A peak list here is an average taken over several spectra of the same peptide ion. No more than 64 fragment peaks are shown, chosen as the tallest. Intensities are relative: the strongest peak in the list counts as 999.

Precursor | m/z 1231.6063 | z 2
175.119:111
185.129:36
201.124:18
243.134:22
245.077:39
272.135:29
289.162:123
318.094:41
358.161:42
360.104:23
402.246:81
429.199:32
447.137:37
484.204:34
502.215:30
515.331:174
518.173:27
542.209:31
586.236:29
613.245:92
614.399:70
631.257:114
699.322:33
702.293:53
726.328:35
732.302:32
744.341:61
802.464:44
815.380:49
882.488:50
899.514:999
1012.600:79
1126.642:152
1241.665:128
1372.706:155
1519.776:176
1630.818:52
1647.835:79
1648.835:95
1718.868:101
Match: ALSDDELAQFMDNIPGMVLINR
Confidence: 99%
Alternative assignments: -
Modified residues: none; Formula: C106H172N28O35S2; Calculated mass: 2461.1981 Da; Matched intensity: 94%
Interpreted peaks: y1 175.12; b2 185.13; int. LS 201.12; int. EL 243.13; int. DE 245.08; y2-NH3 272.14; y2 289.16; int. SDD 318.09; int. DEL 358.16; int. DDE 360.10; y3 402.25; int. DELA 429.20; int. SDDE 447.14; b5-H2O 484.20; b5 502.22; y4 515.33; b6-H2O 613.25; y5 614.40; b6 631.26; b7-H2O 726.33; b7 744.34; y7 802.46; b8 815.38; y8-NH3 882.49; y8 899.51; y9 1012.60; y10 1126.64; y11 1241.67; y12 1372.71; y13 1519.78; y14-NH3 1630.82; y14 1647.84; y14 isotope 1648.84; y15 1718.87

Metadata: The biological source of the sample is Escherichia coli. Fragmentation technique: HCD.